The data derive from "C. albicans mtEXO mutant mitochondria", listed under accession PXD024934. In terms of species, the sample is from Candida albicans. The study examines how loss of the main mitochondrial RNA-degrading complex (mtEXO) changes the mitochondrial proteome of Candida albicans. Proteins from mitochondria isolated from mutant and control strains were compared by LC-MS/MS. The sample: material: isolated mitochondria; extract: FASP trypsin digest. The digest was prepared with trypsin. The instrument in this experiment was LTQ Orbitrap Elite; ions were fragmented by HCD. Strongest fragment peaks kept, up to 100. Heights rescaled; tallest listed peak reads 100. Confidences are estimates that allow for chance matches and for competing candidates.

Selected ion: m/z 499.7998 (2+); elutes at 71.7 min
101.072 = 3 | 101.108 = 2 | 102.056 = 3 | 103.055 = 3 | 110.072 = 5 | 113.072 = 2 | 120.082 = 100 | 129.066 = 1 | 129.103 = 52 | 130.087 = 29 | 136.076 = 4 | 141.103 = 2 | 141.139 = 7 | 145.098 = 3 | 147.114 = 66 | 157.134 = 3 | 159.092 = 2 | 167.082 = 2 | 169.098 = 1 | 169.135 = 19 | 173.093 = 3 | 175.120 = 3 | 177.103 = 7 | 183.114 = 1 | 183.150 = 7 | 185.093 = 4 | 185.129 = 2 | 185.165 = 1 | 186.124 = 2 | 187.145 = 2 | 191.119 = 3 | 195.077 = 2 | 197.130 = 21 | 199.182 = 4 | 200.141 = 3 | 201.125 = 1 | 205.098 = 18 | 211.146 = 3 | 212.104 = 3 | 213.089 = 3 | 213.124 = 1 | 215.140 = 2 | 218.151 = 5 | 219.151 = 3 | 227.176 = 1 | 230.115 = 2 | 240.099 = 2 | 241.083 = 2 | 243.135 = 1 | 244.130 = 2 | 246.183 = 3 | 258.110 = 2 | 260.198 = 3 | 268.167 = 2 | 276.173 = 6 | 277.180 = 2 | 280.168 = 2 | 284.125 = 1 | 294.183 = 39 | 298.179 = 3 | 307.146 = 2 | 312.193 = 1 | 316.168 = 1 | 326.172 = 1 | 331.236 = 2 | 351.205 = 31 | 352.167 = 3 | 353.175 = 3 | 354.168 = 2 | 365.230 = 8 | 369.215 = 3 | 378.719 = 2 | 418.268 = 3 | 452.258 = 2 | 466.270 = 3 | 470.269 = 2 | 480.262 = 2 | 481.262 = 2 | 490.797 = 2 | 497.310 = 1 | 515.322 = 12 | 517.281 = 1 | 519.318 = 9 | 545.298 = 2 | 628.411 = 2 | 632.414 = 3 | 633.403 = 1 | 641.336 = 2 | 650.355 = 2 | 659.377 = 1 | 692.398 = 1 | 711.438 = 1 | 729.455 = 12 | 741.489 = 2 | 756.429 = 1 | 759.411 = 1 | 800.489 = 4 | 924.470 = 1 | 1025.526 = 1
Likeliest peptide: QELLPSIAK
Certainty: 99%
Mods: none
Elemental formula: C45H79N11O14
Monoisotopic mass: 997.5808 Da
Mass error: +4.3 ppm
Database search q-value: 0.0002
Protein match: Pyrimidine-specific carbamoyl phosphate synthase-aspartate carbamoyl transferase (URA2, A0A1D8PTD1)
Organism: Candida albicans
Observed mass: 997.585 Da
Fragment assignments:
ion	m/z
y1	147.114
y1-H2O	129.103
y1-NH3	130.087
y5	515.322
y2	218.151
y4	418.268
b4-H2O	466.270
PSIA internal	369.215
LPS internal	298.179
y2-H2O	200.141
imm. E	102.056
a1	101.072
b2-H2O	240.099
imm. K	101.108
precursor-H2O++	490.797
LPS-H2O internal	280.168
b3-NH3	354.168
b6-H2O	650.355
a2	230.115
y6	628.411
y3	331.236
b2	258.110
b2-NH3	241.083
y7	741.489
y2-NH3	201.125
y5-H2O	497.310